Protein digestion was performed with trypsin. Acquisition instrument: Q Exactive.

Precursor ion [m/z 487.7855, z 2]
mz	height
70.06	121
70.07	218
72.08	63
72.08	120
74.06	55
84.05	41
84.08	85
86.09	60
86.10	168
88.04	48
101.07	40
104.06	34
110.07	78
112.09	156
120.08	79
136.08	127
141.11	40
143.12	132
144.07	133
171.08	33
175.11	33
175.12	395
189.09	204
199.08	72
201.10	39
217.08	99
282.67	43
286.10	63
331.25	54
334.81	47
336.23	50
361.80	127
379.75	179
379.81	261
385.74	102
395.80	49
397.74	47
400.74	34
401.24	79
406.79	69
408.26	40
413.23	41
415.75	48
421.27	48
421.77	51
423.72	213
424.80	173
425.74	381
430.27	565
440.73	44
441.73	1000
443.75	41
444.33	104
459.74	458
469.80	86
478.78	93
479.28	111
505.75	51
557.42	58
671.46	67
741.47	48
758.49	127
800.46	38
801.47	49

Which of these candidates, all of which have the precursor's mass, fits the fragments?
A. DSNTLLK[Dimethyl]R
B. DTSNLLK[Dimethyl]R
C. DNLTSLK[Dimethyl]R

The answer is B, DTSNLLK[Dimethyl]R. The counts of b and y ions that match are 7 for A, 11 for B and 6 for C.

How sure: 90%
Ion assignments: 175.12 (y1), 331.25 (y2), 444.33 (y3), 557.42 (y4), 671.46 (y5), 336.23 (y5^2), 758.49 (y6), 379.75 (y6^2), 430.27 (y7^2), 217.08 (b2), 800.46 (b7), 741.47 (y6-17), 421.27 (y7-18^2), 421.77 (y7-17^2), 199.08 (b2-18), 286.10 (b3-18), 189.09 (a2), 478.78 (precursor-18^2), 479.28 (precursor-17^2), 86.10 (imm(L/I))